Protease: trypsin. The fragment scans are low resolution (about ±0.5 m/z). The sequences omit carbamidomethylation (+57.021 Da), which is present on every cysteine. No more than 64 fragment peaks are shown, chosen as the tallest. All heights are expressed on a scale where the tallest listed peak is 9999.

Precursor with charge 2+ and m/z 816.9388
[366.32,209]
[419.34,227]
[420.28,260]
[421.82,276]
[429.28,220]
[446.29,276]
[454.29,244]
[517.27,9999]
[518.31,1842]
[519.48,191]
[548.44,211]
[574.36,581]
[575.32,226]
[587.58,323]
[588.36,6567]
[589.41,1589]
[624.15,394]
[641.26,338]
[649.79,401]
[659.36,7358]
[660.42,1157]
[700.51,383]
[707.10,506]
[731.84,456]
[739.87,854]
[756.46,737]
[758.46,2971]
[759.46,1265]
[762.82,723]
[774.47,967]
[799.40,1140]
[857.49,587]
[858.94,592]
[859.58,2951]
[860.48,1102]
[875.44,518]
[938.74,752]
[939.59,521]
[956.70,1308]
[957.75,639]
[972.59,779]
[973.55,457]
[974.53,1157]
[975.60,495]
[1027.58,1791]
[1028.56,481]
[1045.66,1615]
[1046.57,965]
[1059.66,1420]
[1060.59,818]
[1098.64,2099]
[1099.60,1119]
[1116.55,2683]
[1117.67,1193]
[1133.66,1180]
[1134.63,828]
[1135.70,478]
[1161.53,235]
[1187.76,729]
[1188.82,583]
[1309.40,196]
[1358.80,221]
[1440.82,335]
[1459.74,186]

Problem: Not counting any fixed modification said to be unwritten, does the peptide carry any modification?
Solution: No modifications to list.

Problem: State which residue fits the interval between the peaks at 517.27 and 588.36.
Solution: gap=71.09; residue=alanine (A); residue mass=71.04

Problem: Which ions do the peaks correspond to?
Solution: 420.28 y4; 517.27 y5 +P; 588.36 y6 +A; 659.36 y7 +A; 758.46 y8 +V; 859.58 y9 +T; 972.59 y10 +L; 1059.66 y11 +S; 1187.76 y12 +Q; 731.84 y14^2 +FQ; 446.29 b4; 574.36 b5 +Q; 774.47 b7 +SL; 875.44 b8 +T; 974.53 b9 +V; 1045.66 b10 +A; 1116.55 b11 +A; 429.28 b4-NH3; 756.46 b7-H2O; 857.49 b8-H2O; 956.70 b9-H2O; 1027.58 b10-H2O; 1098.64 b11-H2O; 1440.82 b15-H2O; 518.31 y5 M+1; 575.32 b5 M+1; 589.41 y6 M+1; 660.42 y7 M+1; 759.46 y8 M+1; 860.48 y9 M+1; 957.75 b9-H2O M+1; 973.55 y10 M+1; 975.60 b9 M+1; 1046.57 b10 M+1; 1060.59 y11 M+1; 1117.67 b11 M+1; 1188.82 y12 M+1

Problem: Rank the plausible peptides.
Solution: LGFQQSLTVAAPGSTR - 0.99